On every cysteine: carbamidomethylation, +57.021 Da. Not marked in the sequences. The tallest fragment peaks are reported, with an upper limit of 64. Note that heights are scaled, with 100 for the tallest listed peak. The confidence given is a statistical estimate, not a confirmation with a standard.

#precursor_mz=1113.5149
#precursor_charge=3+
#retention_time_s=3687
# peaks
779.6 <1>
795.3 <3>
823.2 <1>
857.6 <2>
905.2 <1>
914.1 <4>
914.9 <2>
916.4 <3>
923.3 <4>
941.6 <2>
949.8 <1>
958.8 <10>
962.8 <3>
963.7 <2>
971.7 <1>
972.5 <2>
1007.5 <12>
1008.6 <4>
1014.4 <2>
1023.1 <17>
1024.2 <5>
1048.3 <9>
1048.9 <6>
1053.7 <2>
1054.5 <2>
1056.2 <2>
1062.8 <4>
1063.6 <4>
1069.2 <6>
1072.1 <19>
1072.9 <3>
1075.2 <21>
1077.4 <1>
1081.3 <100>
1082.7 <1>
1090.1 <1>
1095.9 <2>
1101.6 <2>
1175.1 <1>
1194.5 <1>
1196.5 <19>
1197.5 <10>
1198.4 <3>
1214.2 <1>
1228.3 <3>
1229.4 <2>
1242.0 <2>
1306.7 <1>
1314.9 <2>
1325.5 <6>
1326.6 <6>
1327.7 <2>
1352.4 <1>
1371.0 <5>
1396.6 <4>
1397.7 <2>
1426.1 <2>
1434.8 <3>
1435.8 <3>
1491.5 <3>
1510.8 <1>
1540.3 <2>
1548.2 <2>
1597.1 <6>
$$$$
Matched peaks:
1196.5  y10
1325.5  y11 +E
1396.6  y12 +A
795.3  b6
1228.3  b10
1007.5  b17 2+
1072.1  b18 2+ +E
958.8  b17-H3PO4 2+
1023.1  b18-H3PO4 2+
1062.8  b18-H2O 2+
1434.8  b25-H3PO4 2+
1081.3  p-H3PO4 3+
1197.5  y10 13C
1229.4  b10 13C
1397.7  y12 13C
Best candidate: SRRDS(+79.97)ICSSVS(+79.97)MESSLAEPQDELLQILK
Certainty: speculative
Other candidates: SRRDS(+79.97)ICS(+79.97)SVSMESSLAEPQDELLQILK [speculative]; S(+79.97)RRDSICSSVS(+79.97)MESSLAEPQDELLQILK [speculative]; SRRDS(+79.97)ICSS(+79.97)VSMESSLAEPQDELLQILK [speculative]
The site of the modification is ambiguous.

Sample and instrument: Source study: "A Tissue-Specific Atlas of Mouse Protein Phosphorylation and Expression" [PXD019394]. The sample material stems from Mus musculus. The sample: run type: fraction series; material: testis; extract: phosphopeptides, SCX-IMAC enrichment; fraction: 10. Proteolysis: trypsin. Fragment spectra were generated by CID and measured on LTQ Orbitrap. Fragment masses are of low resolution, good to about 0.5 m/z.